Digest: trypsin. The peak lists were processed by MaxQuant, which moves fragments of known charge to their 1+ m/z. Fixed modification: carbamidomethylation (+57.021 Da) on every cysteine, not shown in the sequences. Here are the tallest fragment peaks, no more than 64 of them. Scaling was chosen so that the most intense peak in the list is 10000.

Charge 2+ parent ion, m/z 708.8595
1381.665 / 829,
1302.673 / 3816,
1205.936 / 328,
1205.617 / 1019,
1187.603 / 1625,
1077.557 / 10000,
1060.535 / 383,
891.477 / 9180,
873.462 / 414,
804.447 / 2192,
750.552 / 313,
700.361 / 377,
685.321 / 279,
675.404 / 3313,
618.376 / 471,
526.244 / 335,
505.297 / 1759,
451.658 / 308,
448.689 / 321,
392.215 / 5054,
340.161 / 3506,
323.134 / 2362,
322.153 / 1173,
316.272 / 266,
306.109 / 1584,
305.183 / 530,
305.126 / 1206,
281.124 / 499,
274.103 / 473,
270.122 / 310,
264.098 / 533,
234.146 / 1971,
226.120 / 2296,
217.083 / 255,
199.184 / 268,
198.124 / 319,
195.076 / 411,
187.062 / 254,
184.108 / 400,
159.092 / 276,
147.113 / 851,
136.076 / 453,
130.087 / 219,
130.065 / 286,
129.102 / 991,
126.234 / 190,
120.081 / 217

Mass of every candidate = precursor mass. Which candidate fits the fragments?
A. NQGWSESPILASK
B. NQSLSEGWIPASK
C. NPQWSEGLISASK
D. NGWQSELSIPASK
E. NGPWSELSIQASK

C - NPQWSEGLISASK. Number of matched b and y ions: 4 for A, 4 for B, 14 for C, 4 for D and 4 for E.

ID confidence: 99%
Assignments: y1 +K 147.113, y2 +S 234.146, y3 +A 305.183, y4 +S 392.215, y5 +I 505.297, y6 +L 618.376, y7 +G 675.404, y8 +E 804.447, y9 +S 891.477, y10 +W 1077.557, y11 +Q 1205.617, y12 +P 1302.673, b3 +NPQ 340.161, b4 +W 526.244, y1-H2O 129.102, y1-NH3 130.087, y9-H2O 873.462, y10-NH3 1060.535, y11-H2O 1187.603, b2-NH3 195.076, b3-H2O 322.153, b3-NH3 323.134, a2 184.108, internal PQ-CO 198.124, internal SE 217.083, internal PQ 226.120, internal SEG 274.103, W immonium 159.092